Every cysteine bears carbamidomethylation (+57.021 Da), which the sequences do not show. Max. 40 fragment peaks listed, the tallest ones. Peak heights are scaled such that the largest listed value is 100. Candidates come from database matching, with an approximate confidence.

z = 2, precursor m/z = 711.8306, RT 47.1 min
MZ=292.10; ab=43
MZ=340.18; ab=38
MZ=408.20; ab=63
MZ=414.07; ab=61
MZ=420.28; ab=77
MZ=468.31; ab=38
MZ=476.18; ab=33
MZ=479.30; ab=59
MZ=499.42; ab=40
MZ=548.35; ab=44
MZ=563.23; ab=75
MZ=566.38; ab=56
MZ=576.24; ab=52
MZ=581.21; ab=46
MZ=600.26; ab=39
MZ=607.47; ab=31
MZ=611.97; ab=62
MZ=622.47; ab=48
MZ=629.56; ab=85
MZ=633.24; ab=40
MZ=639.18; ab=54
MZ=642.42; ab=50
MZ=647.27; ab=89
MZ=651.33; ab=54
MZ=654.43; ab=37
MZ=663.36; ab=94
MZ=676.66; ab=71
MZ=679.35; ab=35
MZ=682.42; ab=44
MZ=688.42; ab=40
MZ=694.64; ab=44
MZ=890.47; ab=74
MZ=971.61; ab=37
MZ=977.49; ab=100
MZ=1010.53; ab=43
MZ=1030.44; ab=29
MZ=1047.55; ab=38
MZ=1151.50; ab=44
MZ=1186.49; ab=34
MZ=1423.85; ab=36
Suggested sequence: SLASSSNLDNSGDR - 99%
PTMs: none
Formula: C54H91N19O26
Mass error: +5.9 ppm
Backbone bonds with an ion: 7 of 13
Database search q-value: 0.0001
From protein: 3' exoribonuclease family, domain 1 protein (CGC20_27495, A0A3S7XBS2)
Species: Leishmania donovani
Measured neutral mass: 1421.647 Da
Order taken from the database: S1-L2, N10-R14
Peaks accounted for:
m/z 548.35: y(5)
m/z 576.24: y(11)^2
m/z 611.97: y(12)^2
m/z 647.27: b(7)
m/z 663.36: y(6)
m/z 890.47: y(8)
m/z 977.49: y(9)
m/z 1151.50: y(11)

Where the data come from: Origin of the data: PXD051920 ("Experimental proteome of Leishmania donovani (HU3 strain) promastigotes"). Source species: Leishmania donovani. Sample details: strain: HU3; material: promastigote cells; time: mid-logarithmic growth phase; medium: RPMI with 10% fetal bovine serum and hemin. The protease here was trypsin. Instrument for these spectra: LTQ Orbitrap Velos. Low-resolution MS/MS; allow 0.5 m/z on fragment masses.